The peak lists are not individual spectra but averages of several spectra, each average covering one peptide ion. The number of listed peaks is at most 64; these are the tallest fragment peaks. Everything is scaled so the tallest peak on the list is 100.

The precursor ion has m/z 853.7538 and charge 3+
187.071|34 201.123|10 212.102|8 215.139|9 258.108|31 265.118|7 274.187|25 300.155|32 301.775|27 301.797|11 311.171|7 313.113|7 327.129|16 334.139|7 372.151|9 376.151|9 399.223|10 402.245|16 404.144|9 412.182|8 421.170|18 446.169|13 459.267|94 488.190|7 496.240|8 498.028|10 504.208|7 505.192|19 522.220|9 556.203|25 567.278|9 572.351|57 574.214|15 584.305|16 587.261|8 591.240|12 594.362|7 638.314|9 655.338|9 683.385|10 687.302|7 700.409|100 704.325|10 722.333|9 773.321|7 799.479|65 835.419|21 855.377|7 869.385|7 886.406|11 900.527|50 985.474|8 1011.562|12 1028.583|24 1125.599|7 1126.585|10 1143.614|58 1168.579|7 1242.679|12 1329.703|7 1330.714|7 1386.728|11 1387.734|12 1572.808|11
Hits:
- GEVV[Oxidation]NAAC[Carbamidomethyl]AVDAGSVDQTVQLGQVR | 99%
Calculated monoisotopic mass: 2558.2395 Da; Cleavages seen: 14 of 24; Protein: Type-1 fimbrial protein, A chain (fimA, P04128); Order not shown by the fragments: G1-E2, V3-V10, D11-A12, V24-R25
Peak annotations: 187.071 [b2], 201.123 [int(TV)], 215.139 [int(VV[Oxidation])], 274.187 [y2], 402.245 [y3], 446.169 [int(C[Carbamidomethyl]AVD)], 459.267 [y4], 572.351 [y5], 683.385 [y6-NH3], 700.409 [y6], 799.479 [y7], 900.527 [y8], 1011.562 [y9-NH3], 1028.583 [y9], 1125.599 [y10-H2O], 1126.585 [y10-NH3], 1143.614 [y10], 1242.679 [y11], 1329.703 [y12], 1330.714 [y12 isotope], 1386.728 [y13], 1387.734 [y13 isotope], 1572.808 [y15]

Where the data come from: This sample is of Escherichia coli origin. Fragmentation type: HCD.